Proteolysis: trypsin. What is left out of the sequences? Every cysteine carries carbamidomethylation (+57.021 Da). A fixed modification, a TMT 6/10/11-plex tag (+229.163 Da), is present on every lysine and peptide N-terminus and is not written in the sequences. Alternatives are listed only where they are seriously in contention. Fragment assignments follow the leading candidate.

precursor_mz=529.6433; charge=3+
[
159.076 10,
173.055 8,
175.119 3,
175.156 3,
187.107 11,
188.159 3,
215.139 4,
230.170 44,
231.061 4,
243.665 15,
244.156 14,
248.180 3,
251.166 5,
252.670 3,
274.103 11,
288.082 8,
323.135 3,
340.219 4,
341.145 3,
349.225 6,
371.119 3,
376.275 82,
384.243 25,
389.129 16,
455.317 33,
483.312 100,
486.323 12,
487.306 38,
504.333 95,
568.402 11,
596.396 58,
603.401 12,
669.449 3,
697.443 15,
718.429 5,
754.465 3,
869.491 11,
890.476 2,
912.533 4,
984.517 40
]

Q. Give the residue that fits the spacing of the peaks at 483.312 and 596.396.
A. The gap is 113.084, which matches leucine or isoleucine (L/I), residue mass 113.084.

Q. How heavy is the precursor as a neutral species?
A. The neutral mass is 1585.908 Da, from (m/z − 1.00728) × 3.

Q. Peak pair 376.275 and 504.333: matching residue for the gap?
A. Peak-to-peak difference 128.058; matches glutamine (Q), residue mass 128.059.

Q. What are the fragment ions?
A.
376.275 y1
504.333 y2
252.670 y2²⁺
603.401 y3
718.429 y4
890.476 y6
384.243 b2
483.312 b3
596.396 b4
697.443 b5
754.465 b6
869.491 b7
984.517 b8
486.323 y2-H2O
487.306 y2-NH3
244.156 y2-NH3²⁺
455.317 a3
568.402 a4
669.449 a5
159.076 int TG
173.055 int GD
215.139 int IT
231.061 int DD
274.103 int TGD
288.082 int GDD
389.129 int TGDD
230.170 intact tag

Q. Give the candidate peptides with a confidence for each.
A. PGVITGDDVQK
Certainty: confident
Also possible: none in contention

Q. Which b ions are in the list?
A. b2, b3, b4, b5, b6, b7 and b8.

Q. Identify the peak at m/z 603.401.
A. Ion y3 is the peak at m/z 603.401: the last 3 residues (VQK), charge 1+.

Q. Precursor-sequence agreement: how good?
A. Error in ppm: 0.0 (calculated m/z 529.6433).

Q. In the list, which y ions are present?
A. y1, y2, y3, y4 and y6.